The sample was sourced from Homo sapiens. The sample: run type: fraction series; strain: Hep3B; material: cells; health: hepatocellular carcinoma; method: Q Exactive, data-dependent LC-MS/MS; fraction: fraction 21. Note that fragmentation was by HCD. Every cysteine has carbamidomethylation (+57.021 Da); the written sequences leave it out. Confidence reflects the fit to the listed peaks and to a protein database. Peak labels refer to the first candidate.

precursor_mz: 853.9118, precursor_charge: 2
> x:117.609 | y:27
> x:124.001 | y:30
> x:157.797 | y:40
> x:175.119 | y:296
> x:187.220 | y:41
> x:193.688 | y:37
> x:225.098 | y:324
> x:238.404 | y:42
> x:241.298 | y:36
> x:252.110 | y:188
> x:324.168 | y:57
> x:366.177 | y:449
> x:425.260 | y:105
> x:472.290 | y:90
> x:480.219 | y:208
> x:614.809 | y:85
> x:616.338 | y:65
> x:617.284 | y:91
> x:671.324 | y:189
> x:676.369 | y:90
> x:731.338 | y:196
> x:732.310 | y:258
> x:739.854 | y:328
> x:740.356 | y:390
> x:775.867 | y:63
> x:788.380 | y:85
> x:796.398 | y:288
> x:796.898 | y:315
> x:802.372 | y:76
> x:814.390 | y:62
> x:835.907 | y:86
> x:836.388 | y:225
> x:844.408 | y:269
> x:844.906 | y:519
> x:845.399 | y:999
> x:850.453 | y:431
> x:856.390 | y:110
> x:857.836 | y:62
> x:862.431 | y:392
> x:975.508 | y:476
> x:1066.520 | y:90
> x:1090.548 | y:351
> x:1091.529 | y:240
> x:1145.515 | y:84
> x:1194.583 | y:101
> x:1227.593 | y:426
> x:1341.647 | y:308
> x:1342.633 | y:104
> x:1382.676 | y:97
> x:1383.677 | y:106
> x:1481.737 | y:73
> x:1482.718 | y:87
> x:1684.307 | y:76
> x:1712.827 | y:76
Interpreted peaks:
175.119	y1 +R
425.260	y3 +HL
676.369	y5 +NH
862.431	y7 +GE
975.508	y8 +L
1090.548	y9 +D
1227.593	y10 +H
1341.647	y11 +N
671.324	y11++
739.854	y12++ +H
796.398	y13++ +L
366.177	b3 +DLH
480.219	b4 +N
617.284	b5 +H
732.310	b6 +D
845.399	b7 +L
1145.515	b10 +GEN
788.380	y6-NH3
844.408	y7-H2O
731.338	y12-NH3++
844.906	parent-H2O++
252.110	internal HN
740.356	y12++ iso1
796.898	y13++ iso1
Top candidate: DLHNHDLGENHHLR
Posterior probability: 0.99
Modified residues: none | Formula: C71H107N27O23 | Matched intensity: 71% | Protein's organism: Homo sapiens | Precursor neutral mass: 1705.809 Da